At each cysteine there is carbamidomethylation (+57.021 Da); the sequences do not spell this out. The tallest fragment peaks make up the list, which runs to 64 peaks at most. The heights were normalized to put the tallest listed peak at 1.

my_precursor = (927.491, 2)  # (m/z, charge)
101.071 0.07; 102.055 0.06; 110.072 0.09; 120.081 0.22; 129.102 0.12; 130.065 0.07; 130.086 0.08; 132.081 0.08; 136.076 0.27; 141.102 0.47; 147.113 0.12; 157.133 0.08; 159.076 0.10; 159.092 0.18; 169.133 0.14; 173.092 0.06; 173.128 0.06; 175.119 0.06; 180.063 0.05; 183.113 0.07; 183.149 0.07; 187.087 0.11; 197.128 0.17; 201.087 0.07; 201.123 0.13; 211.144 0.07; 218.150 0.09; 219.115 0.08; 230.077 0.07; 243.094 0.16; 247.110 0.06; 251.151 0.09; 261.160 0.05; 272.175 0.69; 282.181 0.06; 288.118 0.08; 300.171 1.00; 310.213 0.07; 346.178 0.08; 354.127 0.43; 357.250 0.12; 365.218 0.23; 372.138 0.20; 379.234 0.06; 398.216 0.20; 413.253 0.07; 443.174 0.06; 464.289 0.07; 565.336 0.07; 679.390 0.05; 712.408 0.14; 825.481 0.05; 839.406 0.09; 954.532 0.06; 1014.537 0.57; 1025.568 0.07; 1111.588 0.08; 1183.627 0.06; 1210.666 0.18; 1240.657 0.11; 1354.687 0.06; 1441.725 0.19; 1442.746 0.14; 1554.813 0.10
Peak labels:
| m/z | ion |
|---|---|
| 147.113 | y1 |
| 218.150 | y2 |
| 365.218 | y3 |
| 464.289 | y4 |
| 565.336 | y5 |
| 712.408 | y6 |
| 825.481 | y7 |
| 954.532 | y8 |
| 1025.568 | y9 |
| 1183.627 | y11 |
| 1240.657 | y12 |
| 1354.687 | y13 |
| 1441.725 | y14 |
| 1554.813 | y15 |
| 300.171 | b2 |
| 413.253 | b3 |
| 129.102 | y1-18 |
| 130.086 | y1-17 |
| 201.123 | y2-17 |
| 272.175 | a2 |
| 159.076 | internal GT |
| 173.092 | internal TA |
| 201.087 | internal AE |
| 261.160 | internal IF |
| 102.055 | E immonium |
| 120.081 | F immonium |
| 159.092 | W immonium |
ID: IWISNGGTAEIFTVFAK, very strong
Mods: none
Elemental formula: C88H132N20O24
Calculated mass: 1852.9723 Da
Intensity explained: 47%
Bond coverage: 14 of 16
Source protein: Very long-chain specific acyl-CoA dehydrogenase, mitochondrial (acadvl, A0AB32TU96)

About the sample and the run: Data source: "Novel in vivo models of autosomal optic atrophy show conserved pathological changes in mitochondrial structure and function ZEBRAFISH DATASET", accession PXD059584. Organism of origin: Danio rerio. Sample details: material: larval heads. The proteins had been digested by trypsin. Data were collected on Q Exactive. Fragment peaks have been charge-reduced to 1+ wherever their charge could be determined.